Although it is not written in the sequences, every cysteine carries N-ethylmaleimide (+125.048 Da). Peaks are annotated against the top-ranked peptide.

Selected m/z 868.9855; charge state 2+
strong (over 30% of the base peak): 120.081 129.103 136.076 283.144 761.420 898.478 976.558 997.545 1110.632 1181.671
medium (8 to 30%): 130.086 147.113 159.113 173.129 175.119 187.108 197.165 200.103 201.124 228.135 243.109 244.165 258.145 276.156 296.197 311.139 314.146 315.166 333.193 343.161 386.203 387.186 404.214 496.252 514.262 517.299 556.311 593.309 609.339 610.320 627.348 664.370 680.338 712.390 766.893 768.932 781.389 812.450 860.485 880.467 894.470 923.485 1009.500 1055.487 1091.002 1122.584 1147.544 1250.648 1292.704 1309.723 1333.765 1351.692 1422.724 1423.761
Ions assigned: y6 761.42, y7 898.48, y1-H2O 129.10, y8 997.55, y10 1181.67, y9 1110.63, Imm-F 120.08, b9 976.56, y1 147.11, b2 201.12, y12 2+ 712.39, y13 2+ 768.93, y14 2+ 812.45, y3-H2O 386.20, y7-H2O 880.47, y3 404.21, y12 1423.76, y1-NH3 130.09, y2 276.16, int NQ 243.11, b6 627.35, b3-H2O 296.20, y2-H2O 258.15, a2 173.13, b12 1333.77, p-NH3 2+ 860.49, y11 1309.72, int LN 228.14, y5 664.37, y3-NH3 387.19, b6-H2O 609.34, int QA 200.10, y4 517.30, y11-NH3 1292.70, b6-NH3 610.32, int NQA 314.15, b5 556.31
Best candidate: ISLNQALVHPFIQEK
Reliability: 99%
Error: -3.3 ppm | Bonds covered: 14 of 14 | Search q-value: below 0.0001 | Species: Drosophila melanogaster | Precursor neutral mass: 1735.956 Da
Another precursor seems to contribute: SVQATQLDLTSPYWK [z=2] - b2 187.11, b3 315.17, y2 333.19, y4 593.31, y5 680.34, y6 781.39, y7 894.47, y8 1009.50, y9 1122.58, y10 1250.65, y11 1351.69, y12 1422.72

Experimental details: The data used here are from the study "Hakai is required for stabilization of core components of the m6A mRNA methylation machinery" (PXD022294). In terms of species, the sample is from Drosophila melanogaster. Conditions of this sample: strain: S2R+; material: cells; genotype: control knockdown (lacZ dsRNA). The sample was digested using trypsin. These are HCD spectra acquired on Q Exactive Plus.